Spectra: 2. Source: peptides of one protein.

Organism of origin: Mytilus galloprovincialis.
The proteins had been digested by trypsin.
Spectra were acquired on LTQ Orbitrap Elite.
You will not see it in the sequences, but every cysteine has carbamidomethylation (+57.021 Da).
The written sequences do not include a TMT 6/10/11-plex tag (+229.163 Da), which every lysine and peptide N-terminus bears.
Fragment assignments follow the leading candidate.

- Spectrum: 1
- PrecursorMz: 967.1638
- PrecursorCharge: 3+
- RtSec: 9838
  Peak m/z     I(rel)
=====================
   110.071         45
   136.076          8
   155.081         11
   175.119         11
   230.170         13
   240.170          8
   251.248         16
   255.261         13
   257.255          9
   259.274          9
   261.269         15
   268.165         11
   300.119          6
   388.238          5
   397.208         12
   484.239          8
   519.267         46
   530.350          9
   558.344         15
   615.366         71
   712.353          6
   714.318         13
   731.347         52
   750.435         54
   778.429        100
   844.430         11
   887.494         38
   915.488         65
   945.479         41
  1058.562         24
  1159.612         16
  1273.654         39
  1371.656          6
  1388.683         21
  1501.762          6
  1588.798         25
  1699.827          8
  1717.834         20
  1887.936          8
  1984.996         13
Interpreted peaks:
| m/z | ion |
|---|---|
| 175.12 | y1 +R |
| 519.27 | y4 +SWA |
| 731.35 | y6 +PD |
| 844.43 | y7 +I |
| 945.48 | y8 +T |
| 1058.56 | y9 +I |
| 1159.61 | y10 +T |
| 1273.65 | y11 +N |
| 1388.68 | y12 +D |
| 1501.76 | y13 +I |
| 1588.80 | y14 +S |
| 1717.83 | y15 +E |
| 1887.94 | y17 +GI |
| 1985.00 | y18 +P |
| 388.24 | b2 +SA |
| 558.34 | b4 +GI |
| 615.37 | b5 +G |
| 778.43 | b6 +Y |
| 915.49 | b7 +H |
| 714.32 | y6-NH3 |
| 1371.66 | y12-NH3 |
| 1699.83 | y15-H2O |
| 530.35 | a4 |
| 750.44 | a6 |
| 887.49 | a7 |
| 155.08 | internal PG |
| 268.17 | internal PGI |
| 300.12 | internal PDS |
| 397.21 | internal PGIE |
| 484.24 | internal PGIES |
| 110.07 | immonium H |
| 136.08 | immonium Y |
| 230.17 | whole tag |
Best match: SAGIGYHPGIESIDNTITIPDSWAR - 99%

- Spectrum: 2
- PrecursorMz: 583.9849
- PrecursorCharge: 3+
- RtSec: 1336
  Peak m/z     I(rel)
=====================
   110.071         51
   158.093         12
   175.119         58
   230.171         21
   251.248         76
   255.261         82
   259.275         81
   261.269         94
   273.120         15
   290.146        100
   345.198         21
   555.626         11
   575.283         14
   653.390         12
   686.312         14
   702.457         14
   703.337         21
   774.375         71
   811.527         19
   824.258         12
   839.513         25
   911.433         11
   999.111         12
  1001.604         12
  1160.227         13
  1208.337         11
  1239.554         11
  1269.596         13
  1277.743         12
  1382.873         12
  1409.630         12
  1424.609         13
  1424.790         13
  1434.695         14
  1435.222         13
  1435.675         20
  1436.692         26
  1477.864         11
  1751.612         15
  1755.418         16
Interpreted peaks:
| m/z | ion |
|---|---|
| 175.12 | y1 +R |
| 290.15 | y2 +D |
| 575.28 | y5 +GLD |
| 703.34 | y6 +Q |
| 774.38 | y7 +A |
| 911.43 | y8 +H |
| 345.20 | b1 +D |
| 702.46 | b2 +K |
| 839.51 | b3 +H |
| 158.09 | y1-NH3 |
| 273.12 | y2-NH3 |
| 686.31 | y6-NH3 |
| 811.53 | a3 |
| 110.07 | immonium H |
| 230.17 | whole tag |
Best match: DKHHAQGLDDR - 99%

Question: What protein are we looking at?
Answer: Tektin (MGAL_10B037938, A0A8B6HQ37).

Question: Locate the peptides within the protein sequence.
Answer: DKHHAQGLDDR (254-264), SAGIGYHPGIESIDNTITIPDSWAR (272-296).

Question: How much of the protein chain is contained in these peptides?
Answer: Residues covered: 36; residues in the protein: 489; coverage: 7%.